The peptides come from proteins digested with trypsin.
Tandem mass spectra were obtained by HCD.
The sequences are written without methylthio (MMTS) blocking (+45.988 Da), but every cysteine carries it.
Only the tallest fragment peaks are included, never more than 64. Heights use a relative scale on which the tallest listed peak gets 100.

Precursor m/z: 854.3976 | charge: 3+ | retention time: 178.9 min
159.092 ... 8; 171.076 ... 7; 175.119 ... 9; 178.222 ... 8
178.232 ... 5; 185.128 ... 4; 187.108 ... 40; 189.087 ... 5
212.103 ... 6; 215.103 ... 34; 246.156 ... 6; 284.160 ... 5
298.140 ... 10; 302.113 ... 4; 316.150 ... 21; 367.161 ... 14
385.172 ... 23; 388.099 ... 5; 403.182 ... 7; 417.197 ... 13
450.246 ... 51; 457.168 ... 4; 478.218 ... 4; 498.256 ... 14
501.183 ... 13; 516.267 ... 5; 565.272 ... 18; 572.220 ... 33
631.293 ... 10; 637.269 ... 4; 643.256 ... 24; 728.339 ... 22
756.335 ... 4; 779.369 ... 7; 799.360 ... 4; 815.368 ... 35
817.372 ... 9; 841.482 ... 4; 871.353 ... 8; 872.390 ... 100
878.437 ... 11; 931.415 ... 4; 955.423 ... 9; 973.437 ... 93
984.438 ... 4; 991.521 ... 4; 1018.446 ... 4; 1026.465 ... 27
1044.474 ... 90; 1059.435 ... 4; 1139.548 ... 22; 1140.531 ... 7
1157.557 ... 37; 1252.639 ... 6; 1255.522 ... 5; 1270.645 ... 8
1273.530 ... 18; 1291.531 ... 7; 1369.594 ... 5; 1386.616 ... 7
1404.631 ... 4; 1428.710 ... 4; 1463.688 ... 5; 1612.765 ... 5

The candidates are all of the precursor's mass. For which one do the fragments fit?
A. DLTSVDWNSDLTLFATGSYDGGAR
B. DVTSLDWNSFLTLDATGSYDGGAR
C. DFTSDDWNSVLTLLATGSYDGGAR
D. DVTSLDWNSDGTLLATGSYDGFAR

D, namely DVTSLDWNSDGTLLATGSYDGFAR. The b and y ion matches total 9 for A, 10 for B, 2 for C and 21 for D.

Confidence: high
Peaks accounted for: 175.119 is y1 +R, 246.156 is y2 +A, 450.246 is y4 +GF, 565.272 is y5 +D, 728.339 is y6 +Y, 815.368 is y7 +S, 872.390 is y8 +G, 973.437 is y9 +T, 1044.474 is y10 +A, 1157.557 is y11 +L, 1270.645 is y12 +L, 1428.710 is y14 +GT, 215.103 is b2 +DV, 316.150 is b3 +T, 403.182 is b4 +S, 516.267 is b5 +L, 631.293 is b6 +D, 817.372 is b7 +W, 931.415 is b8 +N, 1018.446 is b9 +S, 1404.631 is b13, 955.423 is y9-H2O, 478.218 is y9-H2O++, 1026.465 is y10-H2O, 1139.548 is y11-H2O, 1140.531 is y11-NH3, 1252.639 is y12-H2O, 1612.765 is y16-H2O, 298.140 is b3-H2O, 385.172 is b4-H2O, 498.256 is b5-H2O, 799.360 is b7-H2O, 1273.530 is b12-H2O, 1386.616 is b13-H2O, 187.108 is a2, 171.076 is int. TS-H2O, 185.128 is int. LA, 189.087 is int. TS, 302.113 is int. DW, 417.197 is int. TSLD, 159.092 is immonium W